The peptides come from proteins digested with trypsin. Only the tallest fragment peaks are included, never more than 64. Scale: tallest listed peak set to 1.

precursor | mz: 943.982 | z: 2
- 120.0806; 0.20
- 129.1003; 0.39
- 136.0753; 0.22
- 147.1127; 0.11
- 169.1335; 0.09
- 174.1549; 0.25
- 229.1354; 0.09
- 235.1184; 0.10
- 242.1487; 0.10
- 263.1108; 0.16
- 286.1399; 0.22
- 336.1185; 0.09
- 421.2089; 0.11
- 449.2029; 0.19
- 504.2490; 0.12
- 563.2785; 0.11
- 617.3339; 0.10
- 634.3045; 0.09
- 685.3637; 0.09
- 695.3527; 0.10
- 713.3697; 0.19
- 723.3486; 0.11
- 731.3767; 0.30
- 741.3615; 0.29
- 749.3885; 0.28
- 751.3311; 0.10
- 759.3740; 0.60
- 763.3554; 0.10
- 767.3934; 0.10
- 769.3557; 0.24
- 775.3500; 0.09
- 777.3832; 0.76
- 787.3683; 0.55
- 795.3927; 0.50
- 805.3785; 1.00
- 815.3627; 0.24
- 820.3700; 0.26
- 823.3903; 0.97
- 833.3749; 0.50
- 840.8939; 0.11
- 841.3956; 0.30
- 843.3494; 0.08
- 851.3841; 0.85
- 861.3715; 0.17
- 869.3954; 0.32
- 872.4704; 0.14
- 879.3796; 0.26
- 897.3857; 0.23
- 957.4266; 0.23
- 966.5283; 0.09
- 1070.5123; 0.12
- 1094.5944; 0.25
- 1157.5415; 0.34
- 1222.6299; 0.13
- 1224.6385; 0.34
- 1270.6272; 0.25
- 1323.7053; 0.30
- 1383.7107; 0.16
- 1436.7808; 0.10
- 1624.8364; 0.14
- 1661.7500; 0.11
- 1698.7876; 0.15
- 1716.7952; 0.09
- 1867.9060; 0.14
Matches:
1. FDLGALLSLHGEASAEEK (prob. 0.90)
Bond coverage: 8 of 17; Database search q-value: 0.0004; Residues the ladder does not order: F1-A5, G11-E12, A13-E17
Assignments:
120.08	imm. F
147.11	y(1)
504.25	b(5)
617.33	b(6)
634.30	y(6)
820.37	y(8)
957.43	y(9)
1070.51	y(10)
1157.54	y(11)
1270.63	y(12)
1383.71	y(13)